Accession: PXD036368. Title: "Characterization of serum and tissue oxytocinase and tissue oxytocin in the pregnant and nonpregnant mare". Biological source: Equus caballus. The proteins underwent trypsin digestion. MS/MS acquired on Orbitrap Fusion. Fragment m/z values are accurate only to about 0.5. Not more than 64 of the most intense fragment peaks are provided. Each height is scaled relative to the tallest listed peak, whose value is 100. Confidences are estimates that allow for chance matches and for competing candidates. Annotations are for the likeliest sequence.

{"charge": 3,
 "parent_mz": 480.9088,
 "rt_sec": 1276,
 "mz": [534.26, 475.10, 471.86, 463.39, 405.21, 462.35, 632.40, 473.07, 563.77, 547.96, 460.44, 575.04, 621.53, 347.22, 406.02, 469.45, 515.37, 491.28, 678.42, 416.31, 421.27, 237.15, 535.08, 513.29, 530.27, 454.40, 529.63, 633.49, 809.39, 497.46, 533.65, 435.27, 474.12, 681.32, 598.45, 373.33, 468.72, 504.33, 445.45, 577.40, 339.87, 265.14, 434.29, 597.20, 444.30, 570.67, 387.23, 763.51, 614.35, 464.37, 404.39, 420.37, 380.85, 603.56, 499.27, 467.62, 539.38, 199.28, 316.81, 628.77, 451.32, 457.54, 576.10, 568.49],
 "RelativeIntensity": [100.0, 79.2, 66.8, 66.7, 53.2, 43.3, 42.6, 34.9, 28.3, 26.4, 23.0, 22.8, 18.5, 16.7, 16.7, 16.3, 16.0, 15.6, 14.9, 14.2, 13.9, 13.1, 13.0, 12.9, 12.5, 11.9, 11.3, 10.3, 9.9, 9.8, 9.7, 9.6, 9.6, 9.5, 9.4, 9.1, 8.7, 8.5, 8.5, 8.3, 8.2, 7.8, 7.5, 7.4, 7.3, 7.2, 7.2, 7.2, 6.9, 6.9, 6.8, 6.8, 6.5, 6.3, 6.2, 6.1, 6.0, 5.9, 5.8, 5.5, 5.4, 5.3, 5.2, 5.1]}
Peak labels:
347.22  y3
460.44  y4
632.40  y6
316.81  y6++
380.85  y7++
454.40  y8++
534.26  b4
681.32  b5
809.39  b6
491.28  b8++
547.96  b9++
598.45  b10++
614.35  y6-H2O
387.23  b3-H2O
405.21  b3 or b6++
475.10  precursor-H2O+++
535.08  b4 isotope
633.49  y6 isotope
Proposed peptide: KFEEFQGDLTAR (confidence 0.99)
Modified residues: none
Precursor mass error: +0.1 ppm
From protein: Spectrin alpha, erythrocytic 1 (SPTA1, F6ZK25)
Position in protein: 190-201
Species: Equus caballus